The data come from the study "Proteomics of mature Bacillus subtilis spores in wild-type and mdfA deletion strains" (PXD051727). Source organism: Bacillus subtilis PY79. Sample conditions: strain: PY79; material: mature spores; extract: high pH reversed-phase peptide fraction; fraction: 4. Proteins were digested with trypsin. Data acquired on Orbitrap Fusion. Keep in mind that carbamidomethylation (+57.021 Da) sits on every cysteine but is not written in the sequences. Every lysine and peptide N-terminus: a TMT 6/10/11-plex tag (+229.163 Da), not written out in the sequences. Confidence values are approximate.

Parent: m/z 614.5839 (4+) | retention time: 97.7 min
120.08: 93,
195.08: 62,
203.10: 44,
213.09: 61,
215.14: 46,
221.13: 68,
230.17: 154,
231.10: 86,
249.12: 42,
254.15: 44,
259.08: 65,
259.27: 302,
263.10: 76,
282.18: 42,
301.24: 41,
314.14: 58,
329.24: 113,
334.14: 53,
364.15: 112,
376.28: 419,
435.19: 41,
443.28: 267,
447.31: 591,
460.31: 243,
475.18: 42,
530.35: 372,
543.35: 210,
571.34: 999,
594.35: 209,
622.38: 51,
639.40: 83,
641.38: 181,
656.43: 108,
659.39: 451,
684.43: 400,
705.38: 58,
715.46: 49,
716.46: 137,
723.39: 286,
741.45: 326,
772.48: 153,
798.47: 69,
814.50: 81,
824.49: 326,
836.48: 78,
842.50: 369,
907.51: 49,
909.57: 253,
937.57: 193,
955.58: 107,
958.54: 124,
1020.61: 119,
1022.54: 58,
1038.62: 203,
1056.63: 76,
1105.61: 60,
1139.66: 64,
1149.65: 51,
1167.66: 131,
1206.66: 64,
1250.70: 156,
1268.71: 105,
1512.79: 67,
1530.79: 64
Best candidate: VNQIGTLTETFDAIEM(+15.99)AK (firm, 99%)
Modified residues: oxidation on M16 | Monoisotopic mass: 2454.3082 Da | Mass error: -0.7 ppm | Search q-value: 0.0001 | Source protein: Enolase (eno, P37869) | Species: Bacillus subtilis | Residues whose order the peaks leave open: E9-F11
Ion assignments: 571.34 -> b3 | 447.31 -> y2 | 659.39 -> y4-CH4SO | 376.28 -> y1 | 684.43 -> b4 | 530.35 -> y3-CH4SO | 842.50 -> b6 | 741.45 -> b5 | 824.49 -> b6-H2O | 723.39 -> y4 | 443.28 -> b2 | 543.35 -> a3 | 594.35 -> y3 | 1038.62 -> b8-H2O | 937.57 -> b7-H2O | 230.17 -> cleaved tag | 772.48 -> y5-CH4SO | 1167.66 -> b9-H2O | 958.54 -> y7-CH4SO | 329.24 -> b1 | 364.15 -> internal TFD | 656.43 -> a4 | 955.58 -> b7 | 1268.71 -> b10-H2O | 120.08 -> imm(F) | 231.10 -> internal TE | 814.50 -> a6 | 836.48 -> y5 | 1056.63 -> b8 | 263.10 -> internal FD | 221.13 -> internal TF-CO | 1206.66 -> y9-CH4SO | 1530.79 -> b12-H2O | 213.09 -> internal TE-H2O | 1105.61 -> y8-CH4SO | 705.38 -> y4-H2O | 1022.54 -> y7 | 334.14 -> internal FDA | 907.51 -> y6 | 215.14 -> internal TL | 203.10 -> internal TE-CO | 249.12 -> internal TF | 435.19 -> internal TFDA | 301.24 -> a1